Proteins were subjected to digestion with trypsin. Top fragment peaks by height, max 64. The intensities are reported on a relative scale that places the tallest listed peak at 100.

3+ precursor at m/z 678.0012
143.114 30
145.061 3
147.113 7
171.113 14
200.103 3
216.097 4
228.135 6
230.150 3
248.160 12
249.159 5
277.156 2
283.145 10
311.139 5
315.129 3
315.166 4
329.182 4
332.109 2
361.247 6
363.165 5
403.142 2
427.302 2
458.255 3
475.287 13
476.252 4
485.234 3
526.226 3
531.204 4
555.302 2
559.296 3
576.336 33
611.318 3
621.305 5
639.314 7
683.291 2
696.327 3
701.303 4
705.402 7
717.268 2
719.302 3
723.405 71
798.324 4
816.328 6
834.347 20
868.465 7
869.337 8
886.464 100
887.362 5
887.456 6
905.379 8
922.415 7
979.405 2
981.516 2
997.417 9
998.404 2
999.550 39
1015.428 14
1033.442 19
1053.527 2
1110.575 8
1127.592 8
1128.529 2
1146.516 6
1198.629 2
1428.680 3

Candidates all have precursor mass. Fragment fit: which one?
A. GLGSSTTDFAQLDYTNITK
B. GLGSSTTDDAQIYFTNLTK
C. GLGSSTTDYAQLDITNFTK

GLGSSTTDDAQIYFTNLTK, option B. Matching b and y ions: 9 for A, 18 for B and 8 for C.

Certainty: 99%
Peak identities:
145.061: internal GS
147.113: y1
171.113: b2
200.103: internal AQ
216.097: internal TN
228.135: b3
230.150: y2-H2O
248.160: y2
249.159: internal IY-CO
277.156: internal IY
283.145: internal YF-CO
311.139: internal YF
315.129: internal DAQ
315.166: b4
329.182: internal TNL
332.109: internal TDD
361.247: y3
363.165: internal FTN
458.255: y4-NH3
475.287: y4
476.252: internal AQIY
485.234: b6-H2O
526.226: internal YFTN
555.302: y9-H2O^2
576.336: y5
701.303: b8-H2O
705.402: y6-H2O
723.405: y6
816.328: b9-H2O
834.347: b9
868.465: y7-H2O
886.464: y7
887.362: b10-H2O
905.379: b10
999.550: y8
1015.428: b11-H2O
1033.442: b11
1110.575: y9-NH3
1127.592: y9
1128.529: b12-H2O
1146.516: b12
1198.629: y10
1428.680: y12